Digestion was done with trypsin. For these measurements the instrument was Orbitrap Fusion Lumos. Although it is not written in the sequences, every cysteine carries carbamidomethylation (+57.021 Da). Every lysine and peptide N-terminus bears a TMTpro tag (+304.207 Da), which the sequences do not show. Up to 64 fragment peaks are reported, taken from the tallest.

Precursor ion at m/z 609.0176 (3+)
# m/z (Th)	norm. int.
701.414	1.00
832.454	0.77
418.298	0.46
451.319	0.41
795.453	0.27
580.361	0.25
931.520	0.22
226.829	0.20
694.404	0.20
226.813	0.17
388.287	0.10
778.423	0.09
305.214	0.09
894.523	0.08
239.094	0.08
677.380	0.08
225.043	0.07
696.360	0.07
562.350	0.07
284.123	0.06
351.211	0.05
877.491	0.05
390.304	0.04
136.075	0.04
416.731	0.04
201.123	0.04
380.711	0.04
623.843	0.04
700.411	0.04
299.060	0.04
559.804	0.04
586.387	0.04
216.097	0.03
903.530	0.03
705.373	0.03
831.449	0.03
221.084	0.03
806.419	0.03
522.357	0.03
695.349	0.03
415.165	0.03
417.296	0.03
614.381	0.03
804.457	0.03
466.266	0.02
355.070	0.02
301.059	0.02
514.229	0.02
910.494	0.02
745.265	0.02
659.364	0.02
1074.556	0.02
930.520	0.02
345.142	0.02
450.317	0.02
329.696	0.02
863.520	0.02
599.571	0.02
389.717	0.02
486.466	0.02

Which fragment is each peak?
701.414  b4
832.454  b5
418.298  b1
451.319  y1
795.453  y4
580.361  y2
931.520  b6
694.404  y3
778.423  y4-NH3
305.214  whole tag
894.523  y5
677.380  y3-NH3
562.350  y2-H2O
284.123  PAD internal
877.491  y5-NH3
390.304  a1
201.123  VT internal
586.387  b3
216.097  TN internal
903.530  a6
415.165  PADM internal
804.457  a5
514.229  PADMV internal
345.142  TNE internal
389.717  y4-NH3^2

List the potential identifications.
LPADMVVTNEK
Estimated confidence: 0.99

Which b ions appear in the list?
b1, b3, b4, b5 and b6.

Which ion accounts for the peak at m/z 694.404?
The annotation at m/z 694.404 is y3, which stands for the last 3 residues (NEK), charge 1+.

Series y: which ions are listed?
y1, y2, y3, y4 and y5.

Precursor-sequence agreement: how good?
Expected m/z 609.0177; deviation -0.1 ppm.